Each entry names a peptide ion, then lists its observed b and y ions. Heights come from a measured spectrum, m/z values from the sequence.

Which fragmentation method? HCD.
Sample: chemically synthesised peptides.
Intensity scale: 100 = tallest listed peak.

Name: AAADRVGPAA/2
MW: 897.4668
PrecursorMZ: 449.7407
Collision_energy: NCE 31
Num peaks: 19
143.081 33 b2
161.092 1 y2
214.119 2 b3
258.145 8 y3
315.166 5 y4
321.172 2 b7++
369.698 4 b8++
378.704 1 y8++
405.217 1 b9++
414.222 5 y9++
485.247 8 b5
570.336 9 y6
584.315 5 b6
641.337 28 b7
685.363 27 y7
738.389 7 b8
756.400 100 y8
809.426 6 b9
827.437 19 y9

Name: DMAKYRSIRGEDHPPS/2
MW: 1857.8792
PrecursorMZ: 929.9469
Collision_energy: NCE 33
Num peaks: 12
203.103 13 y2
300.155 86 y3
437.214 61 y4
552.241 3 y5
654.330 14 b11++
711.843 100 b12++
738.305 5 y7
780.373 35 b13++
828.899 7 b14++
872.433 50 y15++
877.426 6 b15++
1422.679 19 b12

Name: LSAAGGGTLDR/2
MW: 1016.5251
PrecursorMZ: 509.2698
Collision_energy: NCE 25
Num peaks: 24
175.119 6 y1
201.123 41 b2
272.160 30 b3
281.153 1 y5++
290.146 3 y2
309.664 1 y6++
338.175 3 y7++
343.198 23 b4
373.693 10 y8++
400.219 5 b5
403.230 4 y3
409.212 23 y9++
452.728 11 y10++
457.241 1 b6
504.278 4 y4
514.262 1 b7
561.299 11 y5
615.310 1 b8
618.321 27 y6
675.342 100 y7
746.379 47 y8
817.416 44 y9
843.421 1 b10
904.448 22 y10

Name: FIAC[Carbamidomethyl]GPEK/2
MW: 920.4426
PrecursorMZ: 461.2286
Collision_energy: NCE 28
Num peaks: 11
147.113 4 y1
261.160 16 b2
276.155 1 y2
331.152 1 y6++
332.197 2 b3
373.208 3 y3
387.694 1 y7++
430.230 8 y4
590.260 10 y5
661.297 100 y6
774.381 11 y7

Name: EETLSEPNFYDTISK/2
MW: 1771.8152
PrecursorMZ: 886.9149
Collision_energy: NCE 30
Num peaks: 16
147.113 9 y1
234.145 13 y2
259.092 21 b2
347.229 4 y3
360.140 23 b3
448.277 12 y4
542.769 6 y9++
563.304 10 y5
726.367 12 y6
873.435 8 y7
987.478 6 y8
1084.531 100 y9
1213.573 17 y10
1300.606 40 y11
1413.690 7 y12
1514.737 4 y13

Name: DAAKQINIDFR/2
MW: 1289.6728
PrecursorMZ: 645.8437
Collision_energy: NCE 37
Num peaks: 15
175.119 23 y1
187.071 28 b2
258.108 5 b3
322.187 100 y2
386.203 2 b4
437.214 7 y3
514.262 11 b5
517.293 5 y8++
550.298 4 y4
627.346 3 b6
664.341 26 y5
777.425 42 y6
905.484 58 y7
1033.579 14 y8
1104.616 6 y9